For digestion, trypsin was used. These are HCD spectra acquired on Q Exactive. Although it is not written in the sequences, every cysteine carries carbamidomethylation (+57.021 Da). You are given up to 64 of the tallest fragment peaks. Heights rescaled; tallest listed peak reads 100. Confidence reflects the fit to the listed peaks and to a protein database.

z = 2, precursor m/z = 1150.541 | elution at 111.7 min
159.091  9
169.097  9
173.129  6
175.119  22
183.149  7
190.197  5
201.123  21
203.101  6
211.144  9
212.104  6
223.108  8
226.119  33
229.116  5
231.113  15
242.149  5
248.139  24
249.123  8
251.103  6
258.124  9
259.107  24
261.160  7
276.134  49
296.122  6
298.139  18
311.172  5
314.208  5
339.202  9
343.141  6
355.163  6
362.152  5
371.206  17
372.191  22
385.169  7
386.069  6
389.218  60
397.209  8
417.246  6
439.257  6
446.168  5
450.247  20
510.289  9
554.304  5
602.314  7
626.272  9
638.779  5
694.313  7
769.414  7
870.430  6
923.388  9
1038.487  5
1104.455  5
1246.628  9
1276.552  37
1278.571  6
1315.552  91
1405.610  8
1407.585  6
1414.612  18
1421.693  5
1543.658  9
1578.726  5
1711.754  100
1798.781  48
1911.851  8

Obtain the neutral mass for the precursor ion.
Neutral mass = 2 × (m/z − 1.00728) = 2299.067 Da.

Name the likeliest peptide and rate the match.
QFLLSPAEVPNWYEFSGCR
Reliability: 99%
Alternatives: none

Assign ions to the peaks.
175.119: y1
626.272: y5
1104.455: y8
1315.552: y10
1414.612: y11
1543.658: y12
1711.754: y14
1798.781: y15
276.134: b2
389.218: b3
258.124: b2-H2O
259.107: b2-NH3
371.206: b3-H2O
372.191: b3-NH3
248.139: a2
169.097: PA internal
173.129: LS-CO internal
201.123: LS internal
212.104: PN internal
229.116: EV internal
261.160: FL internal
298.139: PAE internal
311.172: VPN internal
314.208: LLS internal
385.169: SPAE internal
397.209: PAEV internal
159.091: W immonium

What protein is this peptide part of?
Beta/gamma crystallin domain-containing protein 1 (CRYBG1, Q9Y4K1), residues 1965 to 1983.